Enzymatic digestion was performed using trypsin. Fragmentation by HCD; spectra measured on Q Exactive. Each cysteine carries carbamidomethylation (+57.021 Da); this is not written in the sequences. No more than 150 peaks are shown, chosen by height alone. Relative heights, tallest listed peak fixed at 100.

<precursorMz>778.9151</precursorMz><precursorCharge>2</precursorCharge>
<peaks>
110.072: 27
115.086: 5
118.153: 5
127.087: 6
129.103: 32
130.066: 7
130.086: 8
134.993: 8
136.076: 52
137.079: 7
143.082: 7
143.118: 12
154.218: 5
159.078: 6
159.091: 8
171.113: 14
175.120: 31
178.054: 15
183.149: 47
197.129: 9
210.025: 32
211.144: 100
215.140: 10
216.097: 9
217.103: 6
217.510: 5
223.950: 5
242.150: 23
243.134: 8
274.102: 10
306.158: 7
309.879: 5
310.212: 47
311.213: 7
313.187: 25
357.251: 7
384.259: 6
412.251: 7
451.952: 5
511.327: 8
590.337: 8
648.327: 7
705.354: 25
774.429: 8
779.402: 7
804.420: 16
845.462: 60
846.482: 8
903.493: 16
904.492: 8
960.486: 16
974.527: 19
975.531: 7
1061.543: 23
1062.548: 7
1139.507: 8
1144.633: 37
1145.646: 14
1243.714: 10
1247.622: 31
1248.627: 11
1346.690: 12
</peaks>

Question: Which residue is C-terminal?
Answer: It is arginine (R).

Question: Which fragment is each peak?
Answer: 175.12 y1, 845.46 y7, 960.49 y8, 1061.54 y9, 1247.62 y10, 1346.69 y11, 211.14 b2, 310.21 b3, 183.15 a2, 159.09 imm W, 311.21 b3 iso1, 1062.55 y9 iso1, 1248.63 y10 iso1

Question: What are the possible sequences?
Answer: PLVWTDPTTKGWR, 99%